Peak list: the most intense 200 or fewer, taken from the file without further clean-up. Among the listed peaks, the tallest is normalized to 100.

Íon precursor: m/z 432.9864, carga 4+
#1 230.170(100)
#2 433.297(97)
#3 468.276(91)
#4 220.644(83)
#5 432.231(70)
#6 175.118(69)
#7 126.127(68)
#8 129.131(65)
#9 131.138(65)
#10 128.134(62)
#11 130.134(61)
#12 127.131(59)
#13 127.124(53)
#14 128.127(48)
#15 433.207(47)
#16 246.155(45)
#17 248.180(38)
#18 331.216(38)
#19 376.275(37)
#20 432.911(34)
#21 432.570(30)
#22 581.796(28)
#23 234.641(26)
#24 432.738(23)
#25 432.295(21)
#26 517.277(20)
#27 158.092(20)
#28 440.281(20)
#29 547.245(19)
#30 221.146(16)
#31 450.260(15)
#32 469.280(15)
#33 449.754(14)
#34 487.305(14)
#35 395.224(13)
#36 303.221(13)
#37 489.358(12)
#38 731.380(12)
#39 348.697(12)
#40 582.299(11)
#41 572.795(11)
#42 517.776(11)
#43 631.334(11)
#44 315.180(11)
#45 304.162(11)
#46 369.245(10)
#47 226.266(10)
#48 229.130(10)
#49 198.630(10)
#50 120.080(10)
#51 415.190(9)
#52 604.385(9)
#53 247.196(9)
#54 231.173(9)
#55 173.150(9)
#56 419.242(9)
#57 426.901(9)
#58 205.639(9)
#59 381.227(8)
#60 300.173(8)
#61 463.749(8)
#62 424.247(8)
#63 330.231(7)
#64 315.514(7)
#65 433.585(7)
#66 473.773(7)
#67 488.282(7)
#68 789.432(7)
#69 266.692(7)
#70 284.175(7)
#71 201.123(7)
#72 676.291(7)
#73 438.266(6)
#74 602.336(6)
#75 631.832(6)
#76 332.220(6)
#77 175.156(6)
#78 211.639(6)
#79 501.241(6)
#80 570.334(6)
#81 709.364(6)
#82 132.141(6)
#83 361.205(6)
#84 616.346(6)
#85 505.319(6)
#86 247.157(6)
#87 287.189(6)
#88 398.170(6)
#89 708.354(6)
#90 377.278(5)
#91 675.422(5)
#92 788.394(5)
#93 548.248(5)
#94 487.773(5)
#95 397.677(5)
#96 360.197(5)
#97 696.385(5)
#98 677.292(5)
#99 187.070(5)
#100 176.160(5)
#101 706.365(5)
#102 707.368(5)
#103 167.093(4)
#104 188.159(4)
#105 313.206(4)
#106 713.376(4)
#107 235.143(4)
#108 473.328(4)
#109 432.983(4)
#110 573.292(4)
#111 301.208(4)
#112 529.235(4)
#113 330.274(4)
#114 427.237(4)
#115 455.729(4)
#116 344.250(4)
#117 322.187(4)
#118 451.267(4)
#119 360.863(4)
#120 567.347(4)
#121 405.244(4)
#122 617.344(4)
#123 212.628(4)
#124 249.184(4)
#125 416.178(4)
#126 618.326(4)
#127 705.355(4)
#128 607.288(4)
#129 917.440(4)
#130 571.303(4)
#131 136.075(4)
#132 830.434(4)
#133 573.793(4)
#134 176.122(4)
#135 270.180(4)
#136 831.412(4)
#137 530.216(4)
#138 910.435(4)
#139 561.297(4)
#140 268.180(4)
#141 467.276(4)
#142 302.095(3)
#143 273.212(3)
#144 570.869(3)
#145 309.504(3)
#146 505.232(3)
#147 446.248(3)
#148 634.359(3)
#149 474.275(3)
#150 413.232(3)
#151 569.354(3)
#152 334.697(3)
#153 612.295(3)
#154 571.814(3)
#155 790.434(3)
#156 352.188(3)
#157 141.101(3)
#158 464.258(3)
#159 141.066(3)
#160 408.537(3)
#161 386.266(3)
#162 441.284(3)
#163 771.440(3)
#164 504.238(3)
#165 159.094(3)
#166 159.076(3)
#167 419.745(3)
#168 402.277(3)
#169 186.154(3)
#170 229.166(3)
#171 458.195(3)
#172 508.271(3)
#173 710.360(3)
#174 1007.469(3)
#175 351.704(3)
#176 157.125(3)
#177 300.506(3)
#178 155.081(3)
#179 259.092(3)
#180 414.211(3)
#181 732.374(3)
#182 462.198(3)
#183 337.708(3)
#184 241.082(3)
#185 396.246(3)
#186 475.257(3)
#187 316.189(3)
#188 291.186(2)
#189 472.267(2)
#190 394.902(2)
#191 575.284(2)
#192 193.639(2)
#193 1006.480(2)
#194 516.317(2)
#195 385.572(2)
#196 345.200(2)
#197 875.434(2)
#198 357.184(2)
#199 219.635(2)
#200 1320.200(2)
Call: (tmt)-THVEK(tmt)EDGEAR, 99%
Calculated mass: 1727.9208 Da
Intensity explained: 53%
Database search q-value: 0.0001
Neutral mass: 1727.916 Da
Order taken from the database: D7-E9
Interpreted peaks: [(126.127, "reporter ion"), (127.124, "reporter ion"), (127.131, "reporter ion"), (128.127, "reporter ion"), (128.134, "reporter ion"), (129.131, "reporter ion"), (130.134, "reporter ion"), (131.138, "reporter ion"), (132.141, "reporter ion isotope"), (158.092, "y1-NH3"), (159.076, "int(GE-CO)"), (159.094, "y1-NH3 isotope"), (175.118, "y1"), (176.122, "y1 isotope"), (187.070, "int(GE)"), (229.130, "y2-NH3"), (230.170, "cleaved tag"), (231.173, "cleaved tag isotope"), (234.641, "b2^2"), (235.143, "b2^2 isotope"), (246.155, "y2"), (247.157, "y2 isotope"), (284.175, "b3^2"), (302.095, "int(EDG)"), (303.221, "a1"), (331.216, "b1"), (332.220, "b1 isotope"), (348.697, "b4^2"), (357.184, "y3-H2O"), (394.902, "b6^3"), (414.211, "y4-H2O"), (415.190, "y4-NH3"), (440.281, "a2"), (441.284, "a2 isotope"), (450.260, "b2-H2O"), (451.267, "b2-H2O isotope"), (468.276, "b2"), (469.280, "b2 isotope"), (487.305, "int(EK(tmt))"), (508.271, "y7-H2O^2"), (517.277, "y7^2"), (517.776, "y7^2 isotope"), (529.235, "y5-H2O"), (530.216, "y5-NH3"), (547.245, "y5"), (548.248, "y5 isotope"), (567.347, "b3"), (572.795, "y8-H2O^2"), (573.292, "y8-H2O^2 isotope"), (573.793, "y8-H2O^2 2nd isotope"), (581.796, "y8^2"), (582.299, "y8^2 isotope"), (602.336, "int(K(tmt)ED)"), (616.346, "int(EK(tmt)E)"), (617.344, "int(EK(tmt)E) isotope"), (631.334, "y9^2"), (631.832, "y9^2 isotope"), (676.291, "y6"), (677.292, "y6 isotope"), (696.385, "b4"), (731.380, "int(EK(tmt)ED)")]

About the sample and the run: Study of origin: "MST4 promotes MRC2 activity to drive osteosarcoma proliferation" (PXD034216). Organism(s): Homo sapiens. Conditions of this sample: strain: SaOS-2; material: osteosarcoma cells; tmt mix: MST4 overexpression and empty vector control, three replicates each. Proteolytic enzyme: trypsin. Note that the data were acquired on Orbitrap Fusion with HCD fragmentation.